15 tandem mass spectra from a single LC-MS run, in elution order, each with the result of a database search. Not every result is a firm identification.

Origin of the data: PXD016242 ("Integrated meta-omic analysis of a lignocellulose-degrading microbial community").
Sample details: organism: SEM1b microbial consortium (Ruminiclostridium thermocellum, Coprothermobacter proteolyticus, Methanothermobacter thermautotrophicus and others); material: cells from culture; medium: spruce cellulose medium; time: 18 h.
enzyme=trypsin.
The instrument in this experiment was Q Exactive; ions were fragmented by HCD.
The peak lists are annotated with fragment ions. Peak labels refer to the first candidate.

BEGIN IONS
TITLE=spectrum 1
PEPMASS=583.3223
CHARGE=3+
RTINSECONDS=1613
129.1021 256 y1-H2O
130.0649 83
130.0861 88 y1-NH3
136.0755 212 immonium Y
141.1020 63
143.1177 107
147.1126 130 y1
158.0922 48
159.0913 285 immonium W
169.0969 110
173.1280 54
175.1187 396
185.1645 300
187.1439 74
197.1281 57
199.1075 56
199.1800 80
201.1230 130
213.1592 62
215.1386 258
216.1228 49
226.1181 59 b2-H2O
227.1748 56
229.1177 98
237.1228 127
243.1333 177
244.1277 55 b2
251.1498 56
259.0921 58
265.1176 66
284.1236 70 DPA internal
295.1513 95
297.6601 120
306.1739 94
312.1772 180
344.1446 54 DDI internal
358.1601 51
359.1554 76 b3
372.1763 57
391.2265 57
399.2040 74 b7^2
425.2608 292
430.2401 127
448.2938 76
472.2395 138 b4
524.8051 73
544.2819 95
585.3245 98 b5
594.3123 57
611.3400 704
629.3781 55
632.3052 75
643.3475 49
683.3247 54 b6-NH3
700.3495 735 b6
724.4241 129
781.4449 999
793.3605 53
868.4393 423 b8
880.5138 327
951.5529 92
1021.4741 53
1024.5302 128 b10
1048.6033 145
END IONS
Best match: KDDIIDPAVGIWIYK with an M+2 precursor, probability 99%
PTMs: none
Cleavages seen: 9 of 14
Protein: Pyrimidine-nucleoside phosphorylase (pdp, F4LQW7)
Protein positions: 369-383
Precursor neutral mass: 1746.945 Da (M+2 peak)

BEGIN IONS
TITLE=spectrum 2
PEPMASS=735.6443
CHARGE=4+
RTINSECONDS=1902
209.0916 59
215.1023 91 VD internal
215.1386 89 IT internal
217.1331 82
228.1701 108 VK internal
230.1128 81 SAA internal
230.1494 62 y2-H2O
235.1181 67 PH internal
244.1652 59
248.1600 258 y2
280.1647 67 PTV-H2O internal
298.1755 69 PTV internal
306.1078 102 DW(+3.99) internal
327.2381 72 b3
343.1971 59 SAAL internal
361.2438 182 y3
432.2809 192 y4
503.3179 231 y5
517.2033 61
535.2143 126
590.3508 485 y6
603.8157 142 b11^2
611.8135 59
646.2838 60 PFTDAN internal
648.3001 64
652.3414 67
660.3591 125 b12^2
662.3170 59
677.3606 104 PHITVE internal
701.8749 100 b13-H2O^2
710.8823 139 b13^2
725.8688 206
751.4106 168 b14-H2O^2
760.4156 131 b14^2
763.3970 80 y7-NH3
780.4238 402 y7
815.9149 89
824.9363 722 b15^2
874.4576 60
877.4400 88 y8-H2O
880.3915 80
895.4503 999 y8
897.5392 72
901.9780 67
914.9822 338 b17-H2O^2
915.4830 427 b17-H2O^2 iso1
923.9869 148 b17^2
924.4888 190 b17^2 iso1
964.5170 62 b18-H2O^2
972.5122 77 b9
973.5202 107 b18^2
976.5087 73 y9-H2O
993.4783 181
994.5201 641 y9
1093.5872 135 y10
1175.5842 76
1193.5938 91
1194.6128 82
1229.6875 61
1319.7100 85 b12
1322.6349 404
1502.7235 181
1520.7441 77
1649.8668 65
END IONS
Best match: VVKPFTDANPHITVEPTVVDW(+3.99)SAALTK, probability 90%
PTMs: oxidation to kynurenine on W21
Cleavages seen: 16 of 26
Protein: Extracellular solute-binding protein family 1 (Cthe_1020, A3DE73)
Protein positions: 70-96
Precursor neutral mass: 2938.548 Da

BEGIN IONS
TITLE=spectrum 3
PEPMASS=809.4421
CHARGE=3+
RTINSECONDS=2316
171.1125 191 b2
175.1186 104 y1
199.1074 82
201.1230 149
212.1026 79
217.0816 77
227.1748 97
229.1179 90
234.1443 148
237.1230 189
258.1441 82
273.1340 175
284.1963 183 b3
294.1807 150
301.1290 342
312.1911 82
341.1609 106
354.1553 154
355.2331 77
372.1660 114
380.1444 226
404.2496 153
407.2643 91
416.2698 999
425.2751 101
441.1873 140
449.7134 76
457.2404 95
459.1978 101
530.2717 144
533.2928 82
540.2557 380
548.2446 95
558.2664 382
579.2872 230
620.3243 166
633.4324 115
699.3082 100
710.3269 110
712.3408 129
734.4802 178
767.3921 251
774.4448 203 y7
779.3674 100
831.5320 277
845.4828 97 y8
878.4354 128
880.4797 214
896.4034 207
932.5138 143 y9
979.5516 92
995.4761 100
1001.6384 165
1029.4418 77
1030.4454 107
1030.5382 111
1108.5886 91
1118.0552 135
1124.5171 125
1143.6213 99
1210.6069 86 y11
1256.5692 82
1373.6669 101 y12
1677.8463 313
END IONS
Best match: GLILAVDLEKYDYSAGSQTLIR with an M+1 precursor, probability 90%
PTMs: none
Cleavages seen: 8 of 21
Protein: Uncharacterized conserved protein UCP033563 (Cthe_3196, A3DKB2)
Protein positions: 114-135
Precursor neutral mass: 2425.304 Da (M+1 peak)

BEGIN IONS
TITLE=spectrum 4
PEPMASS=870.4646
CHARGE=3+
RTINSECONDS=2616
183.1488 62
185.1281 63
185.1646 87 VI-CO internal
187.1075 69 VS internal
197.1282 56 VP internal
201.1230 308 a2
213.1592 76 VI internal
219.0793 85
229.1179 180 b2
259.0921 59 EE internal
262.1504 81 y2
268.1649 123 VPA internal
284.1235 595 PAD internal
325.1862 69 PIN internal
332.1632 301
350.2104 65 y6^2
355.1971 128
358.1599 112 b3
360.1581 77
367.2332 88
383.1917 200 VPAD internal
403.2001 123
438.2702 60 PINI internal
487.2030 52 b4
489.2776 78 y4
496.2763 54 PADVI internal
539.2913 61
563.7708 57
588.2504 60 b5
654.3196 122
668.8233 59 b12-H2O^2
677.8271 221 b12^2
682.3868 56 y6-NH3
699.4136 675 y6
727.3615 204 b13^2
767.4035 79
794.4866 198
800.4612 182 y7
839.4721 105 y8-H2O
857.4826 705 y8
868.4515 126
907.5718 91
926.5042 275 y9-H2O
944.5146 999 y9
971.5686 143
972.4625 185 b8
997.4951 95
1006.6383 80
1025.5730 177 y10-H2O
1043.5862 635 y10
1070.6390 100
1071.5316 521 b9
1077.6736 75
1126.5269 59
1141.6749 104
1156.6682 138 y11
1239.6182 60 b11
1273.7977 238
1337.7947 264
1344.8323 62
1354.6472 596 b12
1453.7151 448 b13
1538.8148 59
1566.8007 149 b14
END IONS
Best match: DLEETLN(+0.98)RVPADVIVSGTPINISR, probability 95%
PTMs: deamidation on N7
Cleavages seen: 16 of 23
Protein: CobW/HypB/UreG nucleotide-binding domain-containing protein (COPRO5265_1089, B5Y9F3)
Protein positions: 382-405
Precursor neutral mass: 2608.372 Da

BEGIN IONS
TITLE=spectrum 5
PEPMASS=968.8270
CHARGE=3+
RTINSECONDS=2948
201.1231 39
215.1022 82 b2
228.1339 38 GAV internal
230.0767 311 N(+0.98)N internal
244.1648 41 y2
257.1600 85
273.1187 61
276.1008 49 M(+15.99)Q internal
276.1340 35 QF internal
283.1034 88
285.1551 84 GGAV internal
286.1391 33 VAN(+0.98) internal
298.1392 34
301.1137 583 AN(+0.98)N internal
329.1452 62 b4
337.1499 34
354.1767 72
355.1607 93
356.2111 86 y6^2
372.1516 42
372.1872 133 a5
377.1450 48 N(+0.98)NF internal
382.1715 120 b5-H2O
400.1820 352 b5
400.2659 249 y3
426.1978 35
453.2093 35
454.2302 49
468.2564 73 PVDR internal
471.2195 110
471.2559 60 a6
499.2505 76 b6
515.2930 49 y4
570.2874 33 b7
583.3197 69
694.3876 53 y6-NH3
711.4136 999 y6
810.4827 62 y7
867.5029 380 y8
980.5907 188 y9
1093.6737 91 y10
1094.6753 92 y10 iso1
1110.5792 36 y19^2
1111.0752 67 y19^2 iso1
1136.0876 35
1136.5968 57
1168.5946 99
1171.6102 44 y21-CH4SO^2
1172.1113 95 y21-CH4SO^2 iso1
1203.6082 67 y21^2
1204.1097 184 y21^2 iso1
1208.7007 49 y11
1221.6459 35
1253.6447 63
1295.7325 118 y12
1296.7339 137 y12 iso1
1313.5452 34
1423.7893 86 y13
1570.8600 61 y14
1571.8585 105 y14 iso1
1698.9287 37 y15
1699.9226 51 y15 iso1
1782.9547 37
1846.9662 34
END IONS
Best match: VDGGAVAN(+0.98)NFLM(+15.99)QFQSDILGVPVDRPK, probability 35%; VDGGAVANN(+0.98)FLM(+15.99)QFQSDILGVPVDRPK, probability 20%; VDGGAVANNFLM(+15.99)Q(+0.98)FQSDILGVPVDRPK, probability 20%; VDGGAVANNFLM(+15.99)QFQSDILGVPVDRPK with an M+1 precursor, probability 20%
Protein: Glycerol kinase (glpK, F4LVR2)
Protein positions: 406-432
Precursor neutral mass: 2903.459 Da

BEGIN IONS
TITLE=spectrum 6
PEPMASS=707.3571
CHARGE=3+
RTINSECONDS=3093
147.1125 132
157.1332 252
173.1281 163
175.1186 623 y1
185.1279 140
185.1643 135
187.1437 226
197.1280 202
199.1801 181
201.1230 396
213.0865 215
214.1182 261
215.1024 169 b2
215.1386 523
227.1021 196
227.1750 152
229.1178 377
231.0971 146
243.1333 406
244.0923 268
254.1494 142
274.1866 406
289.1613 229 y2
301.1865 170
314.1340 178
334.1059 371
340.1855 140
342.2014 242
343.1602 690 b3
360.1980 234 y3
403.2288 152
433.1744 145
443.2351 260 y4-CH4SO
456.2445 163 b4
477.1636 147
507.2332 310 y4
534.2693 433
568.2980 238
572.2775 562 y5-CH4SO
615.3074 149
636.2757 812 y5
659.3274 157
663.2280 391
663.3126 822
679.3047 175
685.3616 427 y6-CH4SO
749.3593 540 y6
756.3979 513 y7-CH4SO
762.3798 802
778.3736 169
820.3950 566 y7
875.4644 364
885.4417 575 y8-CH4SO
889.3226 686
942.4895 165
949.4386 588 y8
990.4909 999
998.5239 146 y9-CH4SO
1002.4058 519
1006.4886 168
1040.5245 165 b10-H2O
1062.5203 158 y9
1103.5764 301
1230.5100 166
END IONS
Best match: VN(+0.98)QIGTLTETLEAIEM(+15.99)ANR, probability 55%; VNQ(+0.98)IGTLTETLEAIEM(+15.99)ANR, probability 40%
Positional isomers that this scan does not fully resolve.
Protein: Enolase (eno, L7VLP4)
Protein positions: 347-365
Precursor neutral mass: 2119.049 Da

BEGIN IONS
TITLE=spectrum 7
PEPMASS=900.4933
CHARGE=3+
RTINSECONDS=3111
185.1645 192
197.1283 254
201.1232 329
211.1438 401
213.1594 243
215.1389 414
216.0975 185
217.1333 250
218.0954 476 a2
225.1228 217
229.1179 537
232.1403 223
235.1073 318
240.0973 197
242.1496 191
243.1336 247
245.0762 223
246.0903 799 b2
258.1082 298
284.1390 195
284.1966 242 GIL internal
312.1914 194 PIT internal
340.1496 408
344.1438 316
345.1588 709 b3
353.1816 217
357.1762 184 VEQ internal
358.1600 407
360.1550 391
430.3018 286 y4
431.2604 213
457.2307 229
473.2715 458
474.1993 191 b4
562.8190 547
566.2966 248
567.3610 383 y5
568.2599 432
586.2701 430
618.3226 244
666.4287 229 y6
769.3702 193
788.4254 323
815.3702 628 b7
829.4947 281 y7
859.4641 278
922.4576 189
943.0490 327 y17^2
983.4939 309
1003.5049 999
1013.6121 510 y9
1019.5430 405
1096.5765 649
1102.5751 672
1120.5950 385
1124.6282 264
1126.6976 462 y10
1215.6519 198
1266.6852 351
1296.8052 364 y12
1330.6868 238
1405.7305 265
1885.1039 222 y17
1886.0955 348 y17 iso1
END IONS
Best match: C(+71.04)AVEQNVPITNYGILIAYVHGILK, probability 40%
Precursor neutral mass: 2698.458 Da

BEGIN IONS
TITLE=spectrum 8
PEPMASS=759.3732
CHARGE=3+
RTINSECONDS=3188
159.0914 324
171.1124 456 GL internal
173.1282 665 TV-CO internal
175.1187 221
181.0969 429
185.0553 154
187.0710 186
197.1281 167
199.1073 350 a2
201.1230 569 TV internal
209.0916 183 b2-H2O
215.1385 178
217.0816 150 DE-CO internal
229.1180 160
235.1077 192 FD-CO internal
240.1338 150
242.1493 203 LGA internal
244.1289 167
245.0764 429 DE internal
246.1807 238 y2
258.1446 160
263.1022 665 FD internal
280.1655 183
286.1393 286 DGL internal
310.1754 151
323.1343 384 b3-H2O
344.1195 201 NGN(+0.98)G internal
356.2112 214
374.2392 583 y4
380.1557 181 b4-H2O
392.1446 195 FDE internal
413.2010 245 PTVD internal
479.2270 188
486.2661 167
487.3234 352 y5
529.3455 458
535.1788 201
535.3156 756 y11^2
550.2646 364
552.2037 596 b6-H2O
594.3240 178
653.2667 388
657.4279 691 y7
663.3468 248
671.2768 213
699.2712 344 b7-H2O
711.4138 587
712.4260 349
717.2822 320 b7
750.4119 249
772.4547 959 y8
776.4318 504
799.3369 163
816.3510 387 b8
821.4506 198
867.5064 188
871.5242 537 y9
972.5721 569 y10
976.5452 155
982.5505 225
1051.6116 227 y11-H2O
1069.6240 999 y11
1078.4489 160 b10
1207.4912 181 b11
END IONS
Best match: EPNGN(+0.98)GFVFDEPTVDGLLGAVK, probability 90%
PTMs: deamidation on N5
Cleavages seen: 11 of 21
Protein: Glycogen synthase (glgA, B5YA13)
Protein positions: 403-424
Precursor neutral mass: 2275.098 Da

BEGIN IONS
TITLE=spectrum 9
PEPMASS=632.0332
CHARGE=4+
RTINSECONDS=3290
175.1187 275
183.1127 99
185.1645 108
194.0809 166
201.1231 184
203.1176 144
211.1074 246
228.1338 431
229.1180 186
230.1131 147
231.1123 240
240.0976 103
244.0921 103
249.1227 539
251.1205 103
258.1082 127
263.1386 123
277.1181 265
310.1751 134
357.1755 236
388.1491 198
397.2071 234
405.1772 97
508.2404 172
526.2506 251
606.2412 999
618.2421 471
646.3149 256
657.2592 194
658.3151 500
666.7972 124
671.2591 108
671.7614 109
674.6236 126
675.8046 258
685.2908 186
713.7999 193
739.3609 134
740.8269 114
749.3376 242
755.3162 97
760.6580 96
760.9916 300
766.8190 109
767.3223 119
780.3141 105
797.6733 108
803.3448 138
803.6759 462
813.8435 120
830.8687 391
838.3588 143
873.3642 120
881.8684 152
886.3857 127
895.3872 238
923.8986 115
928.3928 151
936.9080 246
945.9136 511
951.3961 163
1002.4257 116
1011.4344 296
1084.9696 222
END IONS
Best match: no peptide assigned
Precursor neutral mass: 2524.104 Da

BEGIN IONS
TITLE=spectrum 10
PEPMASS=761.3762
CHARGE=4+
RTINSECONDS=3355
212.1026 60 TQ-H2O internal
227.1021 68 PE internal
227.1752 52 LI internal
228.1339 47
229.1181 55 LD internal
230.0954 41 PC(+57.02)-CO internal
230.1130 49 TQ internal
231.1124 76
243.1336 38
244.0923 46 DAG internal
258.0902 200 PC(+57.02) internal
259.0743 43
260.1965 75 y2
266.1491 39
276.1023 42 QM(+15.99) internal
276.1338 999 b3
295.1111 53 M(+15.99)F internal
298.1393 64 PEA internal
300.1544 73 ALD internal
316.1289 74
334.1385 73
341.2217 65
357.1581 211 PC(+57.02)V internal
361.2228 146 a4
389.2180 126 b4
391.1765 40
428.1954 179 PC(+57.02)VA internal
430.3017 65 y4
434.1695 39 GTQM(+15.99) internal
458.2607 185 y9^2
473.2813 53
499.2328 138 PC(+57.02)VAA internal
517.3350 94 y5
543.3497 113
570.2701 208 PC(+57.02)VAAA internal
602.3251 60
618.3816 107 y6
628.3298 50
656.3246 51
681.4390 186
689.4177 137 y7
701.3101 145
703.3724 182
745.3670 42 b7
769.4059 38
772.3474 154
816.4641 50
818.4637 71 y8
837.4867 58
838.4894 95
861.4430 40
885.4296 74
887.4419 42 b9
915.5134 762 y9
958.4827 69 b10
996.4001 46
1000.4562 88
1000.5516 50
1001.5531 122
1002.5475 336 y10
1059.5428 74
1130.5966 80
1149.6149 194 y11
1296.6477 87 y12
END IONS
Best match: GFAIPC(+57.02)VAAAMALDAGTQM(+15.99)FSPEATSGLIK with an M+1 precursor, probability 85%; GFAIPC(+57.02)VAAAM(+15.99)ALDAGTQMFSPEATSGLIK with an M+1 precursor, probability 15%
Positional isomers that this scan does not fully resolve.
PTMs: carbamidomethylation on C6 and oxidation on M19
Cleavages seen: 15 of 29
Protein: Methyl-coenzyme M reductase I subunit beta (mcrB, O27236)
Protein positions: 387-416
Precursor neutral mass: 3041.476 Da (M+1 peak)

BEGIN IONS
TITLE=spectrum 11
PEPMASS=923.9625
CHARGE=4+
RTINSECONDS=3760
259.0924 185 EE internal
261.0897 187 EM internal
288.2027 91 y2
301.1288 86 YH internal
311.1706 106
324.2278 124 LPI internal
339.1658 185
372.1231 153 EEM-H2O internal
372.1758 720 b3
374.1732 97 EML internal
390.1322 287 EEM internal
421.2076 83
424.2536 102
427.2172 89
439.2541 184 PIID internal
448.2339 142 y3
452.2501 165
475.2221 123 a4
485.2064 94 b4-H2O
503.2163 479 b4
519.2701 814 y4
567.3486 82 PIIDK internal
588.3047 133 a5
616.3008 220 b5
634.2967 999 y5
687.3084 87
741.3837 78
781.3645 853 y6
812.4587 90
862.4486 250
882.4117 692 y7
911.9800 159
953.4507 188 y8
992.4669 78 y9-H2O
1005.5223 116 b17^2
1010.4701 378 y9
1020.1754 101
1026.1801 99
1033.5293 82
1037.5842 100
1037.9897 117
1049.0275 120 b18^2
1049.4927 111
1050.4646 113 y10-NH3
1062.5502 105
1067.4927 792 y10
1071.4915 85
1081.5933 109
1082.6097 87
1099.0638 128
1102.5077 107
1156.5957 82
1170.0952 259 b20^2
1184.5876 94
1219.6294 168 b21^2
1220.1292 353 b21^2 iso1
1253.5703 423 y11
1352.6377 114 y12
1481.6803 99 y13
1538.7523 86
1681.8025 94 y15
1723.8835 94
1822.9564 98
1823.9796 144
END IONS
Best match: IEEMLPIIDKLDEIGYHSLEVWGGATFDAC(+57.02)LR with an M+2 precursor, probability 99%
PTMs: carbamidomethylation on C30
Cleavages seen: 17 of 31
Protein: Conserved carboxylase region (Cthe_0701, A3DDA7)
Protein positions: 25-56
Precursor neutral mass: 3691.821 Da (M+2 peak)

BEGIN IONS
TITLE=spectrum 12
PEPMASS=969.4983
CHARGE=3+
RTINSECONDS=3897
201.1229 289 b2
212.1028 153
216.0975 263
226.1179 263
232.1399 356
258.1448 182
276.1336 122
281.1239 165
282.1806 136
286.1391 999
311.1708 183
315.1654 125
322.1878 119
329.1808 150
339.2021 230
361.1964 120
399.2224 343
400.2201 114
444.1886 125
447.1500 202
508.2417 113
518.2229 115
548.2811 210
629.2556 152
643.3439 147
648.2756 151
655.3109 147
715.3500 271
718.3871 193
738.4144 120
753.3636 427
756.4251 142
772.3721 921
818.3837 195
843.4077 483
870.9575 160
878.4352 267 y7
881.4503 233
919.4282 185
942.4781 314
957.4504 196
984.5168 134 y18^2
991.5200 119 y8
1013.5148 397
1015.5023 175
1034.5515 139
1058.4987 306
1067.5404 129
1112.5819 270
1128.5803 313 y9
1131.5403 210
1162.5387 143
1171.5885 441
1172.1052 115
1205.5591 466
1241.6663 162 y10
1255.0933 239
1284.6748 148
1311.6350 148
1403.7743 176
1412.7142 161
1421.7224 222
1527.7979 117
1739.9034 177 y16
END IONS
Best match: SLTDFGAFVDIGGVDGLIHISELSWTR with an M+1 precursor, probability 90%
PTMs: none
Cleavages seen: 7 of 26
Protein: 4-hydroxy-3-methylbut-2-enyl diphosphate reductase (ispH, A3DDC0)
Protein positions: 493-519
Precursor neutral mass: 2905.473 Da (M+1 peak)

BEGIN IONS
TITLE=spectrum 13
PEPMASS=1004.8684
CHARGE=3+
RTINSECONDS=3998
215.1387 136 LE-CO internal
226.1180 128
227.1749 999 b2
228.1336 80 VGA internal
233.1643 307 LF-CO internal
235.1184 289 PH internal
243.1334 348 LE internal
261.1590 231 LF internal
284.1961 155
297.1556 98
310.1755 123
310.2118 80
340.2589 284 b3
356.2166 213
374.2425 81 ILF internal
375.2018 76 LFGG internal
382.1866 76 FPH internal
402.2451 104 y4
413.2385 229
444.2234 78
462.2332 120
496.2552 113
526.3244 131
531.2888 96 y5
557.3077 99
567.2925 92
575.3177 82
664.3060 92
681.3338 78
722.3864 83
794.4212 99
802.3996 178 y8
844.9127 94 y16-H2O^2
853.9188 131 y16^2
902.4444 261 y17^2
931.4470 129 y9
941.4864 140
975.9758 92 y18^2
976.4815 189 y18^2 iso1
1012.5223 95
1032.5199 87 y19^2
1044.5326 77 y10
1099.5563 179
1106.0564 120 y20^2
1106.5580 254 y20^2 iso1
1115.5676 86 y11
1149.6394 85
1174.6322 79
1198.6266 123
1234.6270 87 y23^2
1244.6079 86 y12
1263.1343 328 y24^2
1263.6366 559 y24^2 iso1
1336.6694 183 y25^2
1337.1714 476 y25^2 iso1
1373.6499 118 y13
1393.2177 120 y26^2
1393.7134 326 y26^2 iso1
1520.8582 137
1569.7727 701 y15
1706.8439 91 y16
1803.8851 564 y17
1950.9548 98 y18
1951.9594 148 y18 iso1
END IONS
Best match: IILFGGSLFLFPHPVEEALEAAEEVGAR with an M+1 precursor, probability 99%
PTMs: none
Cleavages seen: 18 of 27
Protein: Serine hydroxymethyltransferase (glyA, O27433)
Protein positions: 166-193
Precursor neutral mass: 3011.583 Da (M+1 peak)

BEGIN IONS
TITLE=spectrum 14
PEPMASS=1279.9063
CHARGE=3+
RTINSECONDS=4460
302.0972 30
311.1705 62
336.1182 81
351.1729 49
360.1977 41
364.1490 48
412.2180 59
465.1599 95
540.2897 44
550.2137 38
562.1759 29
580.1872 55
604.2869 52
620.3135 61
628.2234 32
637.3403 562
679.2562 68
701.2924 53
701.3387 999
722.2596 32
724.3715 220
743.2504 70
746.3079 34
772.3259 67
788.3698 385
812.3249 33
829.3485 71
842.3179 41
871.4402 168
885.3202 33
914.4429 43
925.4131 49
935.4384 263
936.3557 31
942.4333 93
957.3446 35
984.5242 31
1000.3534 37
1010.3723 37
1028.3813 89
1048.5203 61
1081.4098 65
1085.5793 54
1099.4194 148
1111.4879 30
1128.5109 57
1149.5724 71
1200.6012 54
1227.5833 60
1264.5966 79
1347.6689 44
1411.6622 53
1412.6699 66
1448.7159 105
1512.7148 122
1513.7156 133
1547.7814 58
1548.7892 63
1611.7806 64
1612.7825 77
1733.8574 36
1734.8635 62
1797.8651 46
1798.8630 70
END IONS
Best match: no confident match
Precursor neutral mass: 3836.697 Da

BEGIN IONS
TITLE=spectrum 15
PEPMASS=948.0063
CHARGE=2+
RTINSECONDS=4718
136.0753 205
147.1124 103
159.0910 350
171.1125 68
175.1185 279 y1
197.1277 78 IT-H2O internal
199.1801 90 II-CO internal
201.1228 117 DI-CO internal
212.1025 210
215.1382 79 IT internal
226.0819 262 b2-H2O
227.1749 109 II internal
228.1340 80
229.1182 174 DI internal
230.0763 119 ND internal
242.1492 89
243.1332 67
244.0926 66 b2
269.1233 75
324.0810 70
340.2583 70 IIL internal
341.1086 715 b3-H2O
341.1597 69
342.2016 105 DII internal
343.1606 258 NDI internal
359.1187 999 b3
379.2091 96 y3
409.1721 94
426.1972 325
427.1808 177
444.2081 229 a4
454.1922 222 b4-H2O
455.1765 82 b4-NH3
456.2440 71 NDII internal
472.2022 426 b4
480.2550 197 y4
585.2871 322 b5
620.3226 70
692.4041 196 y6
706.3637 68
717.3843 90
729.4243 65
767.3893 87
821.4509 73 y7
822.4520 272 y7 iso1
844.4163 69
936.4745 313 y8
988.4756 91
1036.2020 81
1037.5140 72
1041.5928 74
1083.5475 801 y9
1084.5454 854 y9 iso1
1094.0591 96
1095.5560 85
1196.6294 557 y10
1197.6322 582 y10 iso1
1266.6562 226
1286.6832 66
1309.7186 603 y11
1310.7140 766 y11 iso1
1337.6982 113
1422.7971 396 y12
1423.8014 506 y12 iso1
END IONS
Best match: ENDIILIFDEVITGFR with an M+1 precursor, probability 50%; ENDILLIFDEVITGFR with an M+1 precursor, probability 50%
Leucine and isoleucine cannot be told apart here.
Precursor neutral mass: 1893.998 Da (M+1 peak)